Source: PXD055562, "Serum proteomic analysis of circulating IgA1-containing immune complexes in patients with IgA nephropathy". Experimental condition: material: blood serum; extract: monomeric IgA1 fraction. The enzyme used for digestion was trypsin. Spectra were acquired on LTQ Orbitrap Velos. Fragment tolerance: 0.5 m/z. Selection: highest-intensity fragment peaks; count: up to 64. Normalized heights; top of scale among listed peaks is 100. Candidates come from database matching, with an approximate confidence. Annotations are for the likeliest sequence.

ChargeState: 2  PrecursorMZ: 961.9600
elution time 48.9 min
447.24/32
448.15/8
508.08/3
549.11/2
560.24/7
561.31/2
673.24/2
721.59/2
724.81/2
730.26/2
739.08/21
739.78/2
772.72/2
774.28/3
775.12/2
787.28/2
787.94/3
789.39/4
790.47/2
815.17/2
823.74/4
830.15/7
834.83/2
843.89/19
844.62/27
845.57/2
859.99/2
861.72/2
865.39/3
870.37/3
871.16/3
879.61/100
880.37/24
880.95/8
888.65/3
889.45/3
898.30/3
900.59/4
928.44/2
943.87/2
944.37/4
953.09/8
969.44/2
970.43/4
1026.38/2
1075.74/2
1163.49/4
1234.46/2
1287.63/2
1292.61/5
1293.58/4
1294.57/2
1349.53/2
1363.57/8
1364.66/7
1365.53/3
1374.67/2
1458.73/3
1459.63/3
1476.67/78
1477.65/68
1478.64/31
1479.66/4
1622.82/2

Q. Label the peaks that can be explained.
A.
- 447.24: y4
- 560.24: y5
- 1287.63: y12
- 1374.67: y13
- 1622.82: y15
- 549.11: b5
- 870.37: b8
- 969.44: b9
- 1026.38: b10
- 1163.49: b11
- 1292.61: b12
- 1363.57: b13
- 1476.67: b14
- 739.08: b14++
- 843.89: b16++
- 879.61: b17++
- 1458.73: b14-H2O
- 953.09: precursor-H2O++
- 448.15: y4 M+1
- 561.31: y5 M+1
- 1293.58: b12 M+1
- 1364.66: b13 M+1
- 1477.65: b14 M+1

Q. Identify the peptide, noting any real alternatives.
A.
1) KGDTFSCMVGHEALPLAF [0.99]

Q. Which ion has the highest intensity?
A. At m/z 879.61 the ion is b17++, which denotes the first 17 residues (KGDTFSCMVGHEALPLA), charge 2+.

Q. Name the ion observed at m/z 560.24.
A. Peak at m/z 560.24, assigned y5: the last 5 residues (LPLAF), charge 1+.

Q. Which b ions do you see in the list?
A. b5, b8, b9, b10, b11, b12, b13, b14, b16 and b17.